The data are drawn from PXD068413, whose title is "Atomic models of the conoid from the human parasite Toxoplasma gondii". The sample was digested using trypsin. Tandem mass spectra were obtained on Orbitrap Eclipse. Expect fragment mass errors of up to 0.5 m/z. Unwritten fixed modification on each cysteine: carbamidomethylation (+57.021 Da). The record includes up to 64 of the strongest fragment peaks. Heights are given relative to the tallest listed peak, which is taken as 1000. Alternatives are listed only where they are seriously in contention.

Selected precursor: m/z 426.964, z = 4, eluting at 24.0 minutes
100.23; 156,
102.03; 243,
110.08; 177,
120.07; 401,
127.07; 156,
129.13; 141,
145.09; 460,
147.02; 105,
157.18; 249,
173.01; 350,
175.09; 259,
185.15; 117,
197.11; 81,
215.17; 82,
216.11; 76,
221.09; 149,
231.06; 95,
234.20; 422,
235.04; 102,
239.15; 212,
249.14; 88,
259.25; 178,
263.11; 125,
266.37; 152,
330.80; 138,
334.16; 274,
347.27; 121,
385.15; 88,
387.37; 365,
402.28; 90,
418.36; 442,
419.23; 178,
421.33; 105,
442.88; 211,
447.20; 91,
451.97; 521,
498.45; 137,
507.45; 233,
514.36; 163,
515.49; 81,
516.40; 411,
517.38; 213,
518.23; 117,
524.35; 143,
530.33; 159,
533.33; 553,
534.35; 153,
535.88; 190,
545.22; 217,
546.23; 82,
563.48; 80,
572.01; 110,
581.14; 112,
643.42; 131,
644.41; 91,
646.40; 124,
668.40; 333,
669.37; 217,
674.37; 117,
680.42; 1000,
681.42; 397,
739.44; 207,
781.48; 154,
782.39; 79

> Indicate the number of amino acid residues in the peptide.
Peptide length = 13 residues.

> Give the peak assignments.
mz,ion
175.09,y1+ +R
266.37,y4++ +SLR
387.37,y6++ +IE
451.97,y7++ +E
516.40,y8++ +E
581.14,y9++ +E
385.15,b3+ +VRE
545.22,b4+ +C
674.37,b5+ +E
402.28,b6++ +E
239.15,b2-NH3+
514.36,b8-H2O++ or y4-NH3+
546.23,b4+ iso1

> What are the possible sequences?
VRECEEEIESLRR
Chance of being right: 0.99